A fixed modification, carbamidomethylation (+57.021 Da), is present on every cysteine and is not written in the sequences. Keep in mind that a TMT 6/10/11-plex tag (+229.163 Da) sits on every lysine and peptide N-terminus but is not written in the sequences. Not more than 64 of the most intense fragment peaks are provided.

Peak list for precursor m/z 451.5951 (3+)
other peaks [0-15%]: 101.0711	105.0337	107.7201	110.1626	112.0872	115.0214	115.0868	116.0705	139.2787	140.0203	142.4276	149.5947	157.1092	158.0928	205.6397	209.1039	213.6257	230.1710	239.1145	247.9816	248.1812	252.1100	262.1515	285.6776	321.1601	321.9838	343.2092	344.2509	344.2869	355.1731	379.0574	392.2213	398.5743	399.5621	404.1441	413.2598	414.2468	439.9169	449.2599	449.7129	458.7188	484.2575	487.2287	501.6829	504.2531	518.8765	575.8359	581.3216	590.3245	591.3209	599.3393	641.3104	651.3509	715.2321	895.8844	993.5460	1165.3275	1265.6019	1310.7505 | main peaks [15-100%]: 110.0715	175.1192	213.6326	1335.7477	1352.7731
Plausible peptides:
#1 RPQGDRAPAR - 90%
Formula: C53[13C]4H98N21[15N]O16
Error: -0.1 ppm
Explained intensity: 35%
Precursor neutral mass: 1351.763 Da
Residues the ladder does not order: P2-D5, P8-A9
Interpreted peaks:
101.0711: imm(Q)
112.0872: imm(R-NH3)
157.1092: y1-H2O+
158.0928: y1-NH3+
175.1192: y1+
230.1710: cleaved tag
285.6776: y5++
343.2092: y3+
392.2213: b5++
414.2468: y4+
484.2575: y9++
581.3216: b9-NH3++
993.5460: b7-NH3+
1352.7731: parent+

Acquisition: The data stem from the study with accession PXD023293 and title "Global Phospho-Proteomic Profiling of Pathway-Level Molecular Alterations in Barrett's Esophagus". The sample under study is from Homo sapiens. The sample: material: esophageal biopsy; multiplexed: Barrett's esophagus, paired adjacent normal and non-Barrett's control biopsies. The proteins had been digested by trypsin. Acquisition was done on Q Exactive HF-X. Fragment m/z values are singly charged equivalents where a charge could be assigned, and as recorded otherwise.